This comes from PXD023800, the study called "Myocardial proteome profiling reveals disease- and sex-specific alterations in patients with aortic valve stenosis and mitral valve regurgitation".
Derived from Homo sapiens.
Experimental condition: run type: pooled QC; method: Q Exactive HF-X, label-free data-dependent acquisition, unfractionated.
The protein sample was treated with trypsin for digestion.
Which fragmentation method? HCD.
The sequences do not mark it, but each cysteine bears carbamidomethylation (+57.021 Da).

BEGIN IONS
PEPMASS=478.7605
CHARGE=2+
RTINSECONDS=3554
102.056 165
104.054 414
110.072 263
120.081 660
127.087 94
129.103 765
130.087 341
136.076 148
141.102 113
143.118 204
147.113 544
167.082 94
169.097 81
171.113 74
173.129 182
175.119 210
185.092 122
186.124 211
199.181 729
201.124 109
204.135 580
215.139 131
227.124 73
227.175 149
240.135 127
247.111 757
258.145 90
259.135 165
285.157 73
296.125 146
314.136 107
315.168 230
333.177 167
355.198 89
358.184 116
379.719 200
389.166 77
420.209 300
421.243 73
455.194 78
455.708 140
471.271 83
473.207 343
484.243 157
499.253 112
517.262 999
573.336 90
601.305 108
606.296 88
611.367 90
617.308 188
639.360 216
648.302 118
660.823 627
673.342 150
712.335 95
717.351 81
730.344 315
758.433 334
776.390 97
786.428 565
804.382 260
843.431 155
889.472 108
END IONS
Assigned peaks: 247.111 = y2 | 473.207 = y4 | 601.305 = y5 | 730.344 = y6 | 843.431 = y7 | 227.175 = b2 | 455.194 = y4-H2O | 712.335 = y6-H2O | 199.181 = a2 | 355.198 = int EKP | 484.243 = int EKPE | 102.056 = immonium E | 104.054 = immonium M
ID: IIEKPEPM, 99%
PTMs: none
Calculated mass: 955.5049 Da
Mass error: +1.7 ppm
Intensity explained: 24%
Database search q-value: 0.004
From protein: Titin (TTN, Q8WZ42)
Taxon: Homo sapiens